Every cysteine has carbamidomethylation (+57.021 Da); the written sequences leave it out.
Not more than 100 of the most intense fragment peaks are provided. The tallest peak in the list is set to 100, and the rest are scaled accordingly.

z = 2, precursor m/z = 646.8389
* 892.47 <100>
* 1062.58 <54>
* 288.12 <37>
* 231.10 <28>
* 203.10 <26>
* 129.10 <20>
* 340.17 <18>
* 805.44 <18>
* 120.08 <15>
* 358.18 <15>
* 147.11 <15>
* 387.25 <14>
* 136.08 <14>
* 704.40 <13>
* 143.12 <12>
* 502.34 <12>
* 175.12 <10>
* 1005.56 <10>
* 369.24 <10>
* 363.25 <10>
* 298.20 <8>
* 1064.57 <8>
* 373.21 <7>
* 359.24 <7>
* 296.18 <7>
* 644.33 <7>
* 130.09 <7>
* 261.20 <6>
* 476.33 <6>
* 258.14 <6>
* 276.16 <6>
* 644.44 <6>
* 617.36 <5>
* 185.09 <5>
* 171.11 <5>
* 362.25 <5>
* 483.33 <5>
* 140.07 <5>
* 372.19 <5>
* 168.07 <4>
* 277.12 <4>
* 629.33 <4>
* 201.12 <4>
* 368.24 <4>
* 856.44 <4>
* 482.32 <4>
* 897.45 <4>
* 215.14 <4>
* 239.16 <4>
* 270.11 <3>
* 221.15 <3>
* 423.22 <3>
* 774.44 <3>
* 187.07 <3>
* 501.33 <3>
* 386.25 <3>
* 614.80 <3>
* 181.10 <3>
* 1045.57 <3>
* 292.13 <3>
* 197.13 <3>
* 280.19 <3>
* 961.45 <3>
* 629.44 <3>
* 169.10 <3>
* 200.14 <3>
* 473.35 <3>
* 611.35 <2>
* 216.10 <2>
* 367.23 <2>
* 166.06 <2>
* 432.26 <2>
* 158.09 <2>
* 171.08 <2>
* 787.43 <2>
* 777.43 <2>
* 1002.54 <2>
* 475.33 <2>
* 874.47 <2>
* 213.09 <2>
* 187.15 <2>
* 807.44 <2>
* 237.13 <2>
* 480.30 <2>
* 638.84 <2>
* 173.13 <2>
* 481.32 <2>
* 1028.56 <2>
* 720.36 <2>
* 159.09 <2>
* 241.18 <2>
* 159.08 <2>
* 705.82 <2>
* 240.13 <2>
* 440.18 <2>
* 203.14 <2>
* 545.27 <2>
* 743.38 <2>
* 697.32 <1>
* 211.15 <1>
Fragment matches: {"int. GI-CO": 143.12, "y1-NH3": 158.09, "int. EG-CO": 159.08, "int. GI": 171.11, "int. IS-CO": 173.13, "y1": 175.12, "int. EG": 187.07, "int. IT-CO": 187.15, "int. IT-H2O": 197.13, "int. IS": 201.12, "a2": 203.10, "b2-H2O": 213.09, "int. IT": 215.14, "b2": 231.10, "int. GIS-H2O": 240.13, "int. GIS": 258.14, "b3-H2O": 270.11, "b3": 288.12, "y4": 502.34, "y5": 617.36, "y6": 704.40, "y7-H2O": 787.43, "y7": 805.44, "y8": 892.47, "y9": 1005.56, "y10": 1062.58}
Putative IDs:
1. TEGISTSDIITR | 99%
Mods: none | Formula: C53H93N15O22 | Mass error: +1.0 ppm | Matched intensity: 51%

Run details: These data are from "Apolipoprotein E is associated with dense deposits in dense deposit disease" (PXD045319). Source organism: Homo sapiens. Conditions of this sample: material: laser-microdissected glomeruli (FFPE kidney biopsy). Proteins were proteolysed with trypsin.